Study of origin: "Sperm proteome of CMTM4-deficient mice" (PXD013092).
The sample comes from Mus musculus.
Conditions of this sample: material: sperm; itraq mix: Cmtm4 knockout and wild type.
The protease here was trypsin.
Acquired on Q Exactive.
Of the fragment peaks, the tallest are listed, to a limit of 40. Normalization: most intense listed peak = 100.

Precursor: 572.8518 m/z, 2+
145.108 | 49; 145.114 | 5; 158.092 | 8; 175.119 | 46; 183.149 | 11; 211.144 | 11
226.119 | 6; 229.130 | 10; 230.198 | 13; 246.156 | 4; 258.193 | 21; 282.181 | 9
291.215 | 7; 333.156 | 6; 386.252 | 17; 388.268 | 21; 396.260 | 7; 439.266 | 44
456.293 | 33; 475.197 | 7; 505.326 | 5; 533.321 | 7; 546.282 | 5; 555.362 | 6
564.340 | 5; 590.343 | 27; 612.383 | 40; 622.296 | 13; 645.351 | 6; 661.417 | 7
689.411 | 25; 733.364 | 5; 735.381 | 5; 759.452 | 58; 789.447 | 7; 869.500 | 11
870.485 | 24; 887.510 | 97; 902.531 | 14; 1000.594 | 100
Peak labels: 175.119 y1 +R | 246.156 y2 +A | 456.293 y4 +PL | 555.362 y5 +V | 612.383 y6 +G | 759.452 y7 +F | 887.510 y8 +Q | 258.193 b1 +[iTRAQ4plex]-I | 386.252 b2 +Q | 533.321 b3 +F | 590.343 b4 +G | 689.411 b5 +V | 158.092 y1-17 | 229.130 y2-17 | 439.266 y4-17 | 870.485 y8-17 | 230.198 a1 | 505.326 a3 | 661.417 a5 | 564.340 parent-17(2+) | 183.149 int PL-28 | 211.144 int PL | 282.181 int PLA | 333.156 int QFG | 145.108 tag ion
Peptide: [iTRAQ4plex]-IQFGVPLAR 99%
Elemental formula: C51[13C]3H89N14[15N]O12
Calculated monoisotopic mass: 1143.6886 Da
Precursor error: +0.4 ppm
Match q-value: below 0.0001
Neutral mass: 1143.689 Da
Order taken from the database: P6-L7